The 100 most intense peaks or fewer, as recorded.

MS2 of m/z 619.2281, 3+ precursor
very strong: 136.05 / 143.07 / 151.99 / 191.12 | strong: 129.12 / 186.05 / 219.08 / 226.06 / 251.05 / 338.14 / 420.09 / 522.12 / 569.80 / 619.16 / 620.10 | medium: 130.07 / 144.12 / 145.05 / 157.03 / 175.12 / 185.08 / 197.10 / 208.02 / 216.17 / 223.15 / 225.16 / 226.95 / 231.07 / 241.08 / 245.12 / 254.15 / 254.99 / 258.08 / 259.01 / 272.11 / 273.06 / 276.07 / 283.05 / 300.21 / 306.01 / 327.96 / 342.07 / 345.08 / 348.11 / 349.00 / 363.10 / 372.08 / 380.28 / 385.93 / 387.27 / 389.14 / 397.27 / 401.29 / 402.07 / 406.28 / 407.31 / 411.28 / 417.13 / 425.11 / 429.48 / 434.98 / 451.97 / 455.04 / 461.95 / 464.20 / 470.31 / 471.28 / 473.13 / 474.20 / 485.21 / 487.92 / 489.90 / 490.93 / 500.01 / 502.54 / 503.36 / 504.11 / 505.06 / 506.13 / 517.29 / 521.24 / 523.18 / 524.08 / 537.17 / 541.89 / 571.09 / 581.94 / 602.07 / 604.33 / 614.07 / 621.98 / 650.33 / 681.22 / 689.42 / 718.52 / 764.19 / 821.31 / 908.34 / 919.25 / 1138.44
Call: SMGSQEDDSGNKPSSYS[+79.9663]
Match probability: 0.90
Lower-ranked matches: SMGSQEDDSGNKPSS[+79.9663]YS, 0.05
Modified residues: phosphorylation on S17 | Elemental formula: C69H107N20O36PS | From protein: COP9 signalosome complex subunit 3 (Cops3, O88543) | Location: 407-423 | Precursor neutral mass: 1854.662 Da
Labelled peaks (top candidate):
mz,ion
136.05,Imm-Y
186.05,y1
191.12,a2
219.08,b2
251.05,y2-H3PO4
258.08,b3-H2O
276.07,b3
338.14,y3-H3PO4
345.08,b4-H2O
349.00,y2
363.10,b4
411.28,y8-H3PO4 2+
425.11,y4-H3PO4
473.13,b5-H2O
522.12,y5-H3PO4
569.80,y11-H3PO4 2+
650.33,y6-H3PO4
764.19,y7-H3PO4
821.31,y8-H3PO4
908.34,y9-H3PO4
1138.44,y11-H3PO4

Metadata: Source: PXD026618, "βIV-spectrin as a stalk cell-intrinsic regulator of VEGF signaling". The sample originates from Mus musculus. For these measurements the instrument was Orbitrap Fusion Lumos. The fragment scans are low resolution (about ±0.5 m/z).